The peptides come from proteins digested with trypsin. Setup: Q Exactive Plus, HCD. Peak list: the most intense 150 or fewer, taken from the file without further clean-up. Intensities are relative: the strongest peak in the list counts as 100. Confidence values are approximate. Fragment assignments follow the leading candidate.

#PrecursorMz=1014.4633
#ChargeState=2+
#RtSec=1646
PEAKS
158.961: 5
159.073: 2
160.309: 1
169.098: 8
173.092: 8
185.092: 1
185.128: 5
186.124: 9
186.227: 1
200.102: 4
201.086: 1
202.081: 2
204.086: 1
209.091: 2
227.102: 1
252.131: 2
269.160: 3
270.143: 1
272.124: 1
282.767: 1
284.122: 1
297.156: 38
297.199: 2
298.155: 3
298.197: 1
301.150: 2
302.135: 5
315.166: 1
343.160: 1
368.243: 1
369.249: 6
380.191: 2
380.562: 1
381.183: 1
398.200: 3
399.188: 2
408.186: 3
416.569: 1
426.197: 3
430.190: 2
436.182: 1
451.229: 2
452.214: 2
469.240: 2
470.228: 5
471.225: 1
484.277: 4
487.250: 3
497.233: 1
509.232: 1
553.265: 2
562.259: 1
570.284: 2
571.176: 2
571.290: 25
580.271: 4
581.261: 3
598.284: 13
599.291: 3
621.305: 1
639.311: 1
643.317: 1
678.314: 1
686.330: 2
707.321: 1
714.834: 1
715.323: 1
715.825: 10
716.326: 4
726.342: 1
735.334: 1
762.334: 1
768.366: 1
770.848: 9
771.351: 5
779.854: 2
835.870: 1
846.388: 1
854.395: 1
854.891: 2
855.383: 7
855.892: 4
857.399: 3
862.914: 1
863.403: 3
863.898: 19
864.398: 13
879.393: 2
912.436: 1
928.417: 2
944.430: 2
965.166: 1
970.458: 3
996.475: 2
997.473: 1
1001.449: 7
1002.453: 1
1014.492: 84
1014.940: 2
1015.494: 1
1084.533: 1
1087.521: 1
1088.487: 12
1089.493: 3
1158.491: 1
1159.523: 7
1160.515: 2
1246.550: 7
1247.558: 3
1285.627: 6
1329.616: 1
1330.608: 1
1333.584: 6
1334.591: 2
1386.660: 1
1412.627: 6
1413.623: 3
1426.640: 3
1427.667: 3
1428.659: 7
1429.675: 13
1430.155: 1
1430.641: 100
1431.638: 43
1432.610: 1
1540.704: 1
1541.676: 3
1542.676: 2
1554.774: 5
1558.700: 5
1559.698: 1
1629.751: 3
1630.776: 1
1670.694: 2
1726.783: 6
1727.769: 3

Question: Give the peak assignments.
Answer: 169.098: internal-PA, 173.092: b2+, 185.092: internal-PS, 185.128: y1+, 200.102: internal-AQ, 201.086: internal-AE, 202.081: internal-NS, 209.091: internal-EP-H2O, 227.102: internal-EP, 272.124: internal-PSS, 284.122: b3-H2O+, 297.156: internal-PAQ, 302.135: b3+, 343.160: internal-PSSA, 369.249: y3+, 399.188: b4+, 426.197: internal-EPAQ, 452.214: b5-H2O+, 470.228: b5+, 484.277: y4+, 580.271: y12++, 581.261: b6-NH3+, 598.284: b6+, 599.291: b6+ iso1, 678.314: b7-NH3+, 686.330: y6+, 715.825: y15++, 716.326: y15++ iso1, 770.848: y16-H2O++, 771.351: y16-H2O++ iso1, 779.854: y16++, 854.891: y18-H2O++, 855.383: y18-NH3++, 855.892: y18-NH3++ iso1, 857.399: y8+, 863.898: y18++, 864.398: y18++ iso1, 928.417: y19++, 944.430: y9+, 1001.449: y10+, 1002.453: y10+ iso1, 1088.487: y11+, 1089.493: y11+ iso1, 1159.523: y12+, 1246.550: y13+, 1247.558: y13+ iso1, 1333.584: y14+, 1334.591: y14+ iso1, 1412.627: y15-H2O+, 1413.623: y15-H2O+ iso1, 1430.641: y15+, 1431.638: y15+ iso1, 1541.676: y16-NH3+, 1542.676: y16-NH3+ iso1, 1558.700: y16+, 1559.698: y16+ iso1, 1629.751: y17+, 1726.783: y18+

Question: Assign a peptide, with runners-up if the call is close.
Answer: TAEPAQPSSASGSGNSDDAIR(+10.01) - 0.99